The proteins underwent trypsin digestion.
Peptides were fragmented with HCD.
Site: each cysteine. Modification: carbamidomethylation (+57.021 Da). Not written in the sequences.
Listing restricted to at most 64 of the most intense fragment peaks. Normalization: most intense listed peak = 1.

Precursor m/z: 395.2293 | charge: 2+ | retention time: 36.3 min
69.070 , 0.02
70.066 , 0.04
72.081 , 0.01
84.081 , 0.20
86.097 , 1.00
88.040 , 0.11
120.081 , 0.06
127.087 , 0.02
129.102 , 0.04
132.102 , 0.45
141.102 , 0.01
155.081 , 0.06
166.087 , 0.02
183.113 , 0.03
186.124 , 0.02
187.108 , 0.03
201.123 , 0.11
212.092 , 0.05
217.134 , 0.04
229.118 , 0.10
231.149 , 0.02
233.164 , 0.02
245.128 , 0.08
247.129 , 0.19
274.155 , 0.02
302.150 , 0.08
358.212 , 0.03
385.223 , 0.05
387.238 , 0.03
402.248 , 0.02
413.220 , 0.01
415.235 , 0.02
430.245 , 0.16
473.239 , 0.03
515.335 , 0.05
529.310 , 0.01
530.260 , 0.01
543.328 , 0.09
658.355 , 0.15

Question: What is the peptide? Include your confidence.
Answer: KGPFIDL
P(correct): 0.90
Alternative assignments: nothing close

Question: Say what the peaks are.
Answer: 70.07: immonium P; 84.08: immonium K-NH3; 86.10: immonium L/I; 88.04: immonium D; 120.08: immonium F; 127.09: int. GP-CO; 132.10: y1; 155.08: int. GP; 186.12: b2; 217.13: int. PF-CO; 229.12: y2-H2O; 245.13: int. PF; 247.13: y2; 302.15: int. GPF; 358.21: int. PFI; 402.25: a4; 413.22: b4-NH3; 415.24: int. GPFI; 430.25: b4; 473.24: int. PFID; 515.34: a5; 543.33: b5; 658.36: b6